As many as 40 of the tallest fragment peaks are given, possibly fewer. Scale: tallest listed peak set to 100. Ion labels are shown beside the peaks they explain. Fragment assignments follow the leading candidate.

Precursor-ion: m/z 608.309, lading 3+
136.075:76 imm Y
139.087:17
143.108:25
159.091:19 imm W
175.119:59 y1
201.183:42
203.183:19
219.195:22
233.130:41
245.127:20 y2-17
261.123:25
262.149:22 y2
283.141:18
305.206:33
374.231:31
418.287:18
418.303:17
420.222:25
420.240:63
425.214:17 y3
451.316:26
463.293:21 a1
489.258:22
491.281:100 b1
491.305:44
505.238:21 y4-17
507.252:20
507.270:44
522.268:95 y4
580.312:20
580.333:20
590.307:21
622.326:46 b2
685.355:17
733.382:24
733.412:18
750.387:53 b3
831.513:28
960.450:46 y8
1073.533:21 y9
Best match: (itraq8)-WMQLGAFYPYSR (0.99)
Molecular formula: C80[13C]7H123N20[15N]O20S
Matched intensity: 47%
Cleavages seen: 8 of 11
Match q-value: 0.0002
Taxon: Felis catus
Order not shown by the fragments: G5-Y8

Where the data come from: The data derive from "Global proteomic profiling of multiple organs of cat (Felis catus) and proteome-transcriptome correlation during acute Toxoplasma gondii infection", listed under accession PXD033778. Sampled organism(s): Felis catus. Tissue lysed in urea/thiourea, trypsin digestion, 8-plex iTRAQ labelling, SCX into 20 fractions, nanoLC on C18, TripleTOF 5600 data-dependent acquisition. Recorded for this sample: time: 7 days post-infection. Proteins were digested with trypsin. The instrument used was TripleTOF 5600.